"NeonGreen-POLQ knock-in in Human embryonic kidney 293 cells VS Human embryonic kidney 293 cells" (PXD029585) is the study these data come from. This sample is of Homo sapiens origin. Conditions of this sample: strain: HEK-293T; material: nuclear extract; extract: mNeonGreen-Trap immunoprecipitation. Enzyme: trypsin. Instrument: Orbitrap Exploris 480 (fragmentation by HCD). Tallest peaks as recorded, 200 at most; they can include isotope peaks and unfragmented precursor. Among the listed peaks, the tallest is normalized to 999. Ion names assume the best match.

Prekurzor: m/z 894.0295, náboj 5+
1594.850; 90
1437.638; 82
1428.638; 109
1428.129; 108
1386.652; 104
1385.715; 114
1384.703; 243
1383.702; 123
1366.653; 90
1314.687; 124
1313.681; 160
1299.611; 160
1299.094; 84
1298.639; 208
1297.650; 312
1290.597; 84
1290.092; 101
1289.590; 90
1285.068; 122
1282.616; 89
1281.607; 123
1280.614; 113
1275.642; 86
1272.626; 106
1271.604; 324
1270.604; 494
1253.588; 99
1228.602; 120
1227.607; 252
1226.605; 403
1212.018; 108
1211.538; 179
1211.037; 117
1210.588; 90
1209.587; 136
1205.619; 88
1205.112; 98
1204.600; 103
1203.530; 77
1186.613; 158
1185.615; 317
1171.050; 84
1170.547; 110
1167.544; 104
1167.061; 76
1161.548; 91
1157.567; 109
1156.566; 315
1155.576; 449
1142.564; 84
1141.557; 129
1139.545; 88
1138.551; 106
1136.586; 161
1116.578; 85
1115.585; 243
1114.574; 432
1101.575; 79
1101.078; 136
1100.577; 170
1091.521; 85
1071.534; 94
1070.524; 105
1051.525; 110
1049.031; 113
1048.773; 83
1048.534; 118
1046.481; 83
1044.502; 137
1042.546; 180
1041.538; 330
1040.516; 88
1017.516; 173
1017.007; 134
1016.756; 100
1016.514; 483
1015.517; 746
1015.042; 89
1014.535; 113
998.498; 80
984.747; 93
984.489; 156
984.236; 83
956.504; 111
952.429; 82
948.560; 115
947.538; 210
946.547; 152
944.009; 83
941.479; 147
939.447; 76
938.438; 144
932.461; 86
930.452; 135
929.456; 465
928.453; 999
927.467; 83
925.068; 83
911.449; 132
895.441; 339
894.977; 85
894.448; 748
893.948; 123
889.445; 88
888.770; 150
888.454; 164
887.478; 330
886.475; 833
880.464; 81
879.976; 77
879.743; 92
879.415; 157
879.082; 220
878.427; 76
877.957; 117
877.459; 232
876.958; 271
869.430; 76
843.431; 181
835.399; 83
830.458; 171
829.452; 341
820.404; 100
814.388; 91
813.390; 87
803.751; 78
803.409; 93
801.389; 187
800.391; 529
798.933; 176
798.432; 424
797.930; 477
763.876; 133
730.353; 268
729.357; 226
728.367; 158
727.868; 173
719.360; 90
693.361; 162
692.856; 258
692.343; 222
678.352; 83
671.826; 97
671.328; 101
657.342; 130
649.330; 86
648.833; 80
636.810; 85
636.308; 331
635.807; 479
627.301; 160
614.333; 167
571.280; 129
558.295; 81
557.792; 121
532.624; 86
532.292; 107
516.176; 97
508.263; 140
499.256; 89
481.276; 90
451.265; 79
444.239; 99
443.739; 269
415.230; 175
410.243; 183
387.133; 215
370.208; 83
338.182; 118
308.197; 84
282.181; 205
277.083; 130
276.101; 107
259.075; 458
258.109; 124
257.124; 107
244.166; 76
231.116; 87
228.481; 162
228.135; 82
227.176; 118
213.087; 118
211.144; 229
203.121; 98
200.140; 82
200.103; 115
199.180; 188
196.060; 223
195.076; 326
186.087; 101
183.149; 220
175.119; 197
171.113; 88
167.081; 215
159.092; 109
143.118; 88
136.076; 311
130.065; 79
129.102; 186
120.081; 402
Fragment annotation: 829.452 [y7] | 415.230 [y7++] | 886.475 [y8] | 443.739 [y8++] | 1015.517 [y9] | 508.263 [y9++] | 1114.574 [y10] | 557.792 [y10++] | 1185.615 [y11] | 1313.681 [y12] | 657.342 [y12++] | 1384.703 [y13] | 692.856 [y13++] | 1594.850 [y15] | 797.930 [y15++] | 532.292 [y15+++] | 876.958 [y17++] | 1014.535 [y19++] | 1100.577 [y21++] | 1204.600 [y23++] | 803.409 [y23+++] | 1048.534 [y29+++] | 277.083 [b2] | 129.102 [y1-H2O] | 869.430 [y8-NH3] | 998.498 [y9-NH3] | 499.256 [y9-H2O++] | 648.833 [y12-NH3++] | 932.461 [y18-NH3++] | 1041.538 [y20-NH3++] | 213.087 [b2-CH4SO] | 259.075 [b2-H2O] | 387.133 [b3-H2O] | 516.176 [b4-H2O] | 1211.037 [b21-H2O++] | 1285.068 [b22-NH3++] | 1428.129 [b25-NH3++] | 282.181 [int(PLA)] | 370.208 [int(AQAV)] | 481.276 [int(PLAQA)] | 120.081 [imm. F] | 136.076 [imm. Y] | 444.239 [y8++ M+1] | 532.624 [y15+++ M+1] | 558.295 [y10++ M+1] | 649.330 [y12-NH3++ M+1] | 693.361 [y13++ M+1] | 798.432 [y15++ M+1] | 798.933 [y15++ M+2] | 803.751 [y23+++ M+1] | 830.458 [y7 M+1] | 877.459 [y17++ M+1] | 877.957 [y17++ M+2] | 887.478 [y8 M+1] | 1015.042 [y19++ M+1] | 1016.514 [y9 M+1] | 1017.516 [y9 M+2] | 1101.078 [y21++ M+1] | 1101.575 [y21++ M+2] | 1115.585 [y10 M+1] | 1186.613 [y11 M+1] | 1211.538 [b21-H2O++ M+1] | 1314.687 [y12 M+1] | 1385.715 [y13 M+1] | 1428.638 [b25-NH3++ M+1]
Suggested sequence: EM[Oxidation]QENDASMRDVVFNYLHATAFQGTPLAQAVEGPSENVRK
Conf.: high
Formula: C191H297N55O65S2; Share of listed intensity explained: 38%; Protein match: Cytochrome b-c1 complex subunit 1, mitochondrial (UQCRC1, P31930); Species: Homo sapiens; Neutral mass: 4465.111 Da; Order taken from the database: E1-M2, Q3-D11, V12-L17, H18-A19, T20-A21, F22-Q23, G24-T25, P26-L27, P34-K40
Probable second peptide in the scan: LLNNGDKWEAEIAANIQADYLYR (3+), giving 175.119 [y1] | 227.176 [b2] | 338.182 [y2] | 451.265 [y3] | 729.357 [y5] | 800.391 [y6] | 928.453 [y7] | 941.479 [b8] | 1070.524 [b9] | 1141.557 [b10] | 1155.576 [y9] | 1226.605 [y10] | 1270.604 [b11] | 1297.650 [y11]